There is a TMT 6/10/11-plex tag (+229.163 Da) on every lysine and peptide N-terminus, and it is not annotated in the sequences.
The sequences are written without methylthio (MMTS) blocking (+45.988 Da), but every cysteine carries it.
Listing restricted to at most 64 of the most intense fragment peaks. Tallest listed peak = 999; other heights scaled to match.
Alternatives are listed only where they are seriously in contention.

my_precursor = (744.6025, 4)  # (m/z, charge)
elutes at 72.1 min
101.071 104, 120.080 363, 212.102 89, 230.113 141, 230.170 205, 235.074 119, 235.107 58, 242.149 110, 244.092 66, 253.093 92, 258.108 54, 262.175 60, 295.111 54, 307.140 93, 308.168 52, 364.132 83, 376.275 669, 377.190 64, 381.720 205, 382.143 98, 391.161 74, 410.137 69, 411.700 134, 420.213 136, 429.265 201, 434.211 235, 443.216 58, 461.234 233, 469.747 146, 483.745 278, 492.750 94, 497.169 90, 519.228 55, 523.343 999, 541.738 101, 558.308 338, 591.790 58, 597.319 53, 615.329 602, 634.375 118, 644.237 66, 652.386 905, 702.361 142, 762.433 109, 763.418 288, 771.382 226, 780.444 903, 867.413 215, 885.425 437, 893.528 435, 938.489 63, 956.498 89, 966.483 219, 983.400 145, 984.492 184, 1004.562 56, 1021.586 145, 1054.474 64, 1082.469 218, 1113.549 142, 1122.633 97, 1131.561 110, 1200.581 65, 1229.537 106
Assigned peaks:
  523.343 y2
  652.386 y3
  780.444 y4
  376.275 y1
  615.329 b5
  885.425 b8-H3PO4
  893.528 y5
  120.080 immonium F
  558.308 b4
  763.418 y4-NH3
  771.382 b7-H3PO4
  1082.469 b9
  381.720 y4-H2O++
  230.170 tag ion
  429.265 b3
  984.492 b9-H3PO4
  1021.586 y6
  983.400 b8
  702.361 b6
  230.113 int(QT)
  235.074 int(SM[Oxidation])
  634.375 y3-H2O
  1131.561 b10-H3PO4
  242.149 int(QI)
  762.433 y4-H2O
  1229.537 b10
  101.071 immonium Q
  382.143 int(FSM[Oxidation])
  1122.633 y7
  497.169 int(SM[Oxidation]FD)
  212.102 int(QT-H2O)
  364.132 int(FSM[Oxidation]-H2O)
  391.161 int(FDQ)
  410.137 int(M[Oxidation]FD)
  244.092 int(DQ)
  1054.474 a9
  262.175 y2++
  235.107 int(FS)
  1004.562 y6-NH3
  258.108 int(QE)
  295.111 int(M[Oxidation]F)
  597.319 b5-H2O
Peptide matches:
#1 AGAEGSS[Phospho]NVFSM[Oxidation]FDQTQIQEFK | probable, 90%
#2 AGAEGS[Phospho]SNVFSM[Oxidation]FDQTQIQEFK | outside chance, 5%
The site of the modification is ambiguous.
Formula: C121[13C]8H198N29[15N]2O45PS
Calculated mass: 2974.3826 Da
Error: -0.6 ppm
Backbone bonds with an ion: 14 of 21
Observed mass: 2974.381 Da
Residues the ladder does not order: A1-A3, S7-N8, S11-Q15

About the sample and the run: Sample species: Mus musculus. The sample: strain: C57BL/6J; material: quadriceps muscle; extract: TiO2 phosphopeptide enrichment (acetyl-lysine flow-through); sex: female; mixed groups: young, aged, aged + Corylin, pooled reference. Proteolysis: trypsin. Measured on Orbitrap Fusion Lumos.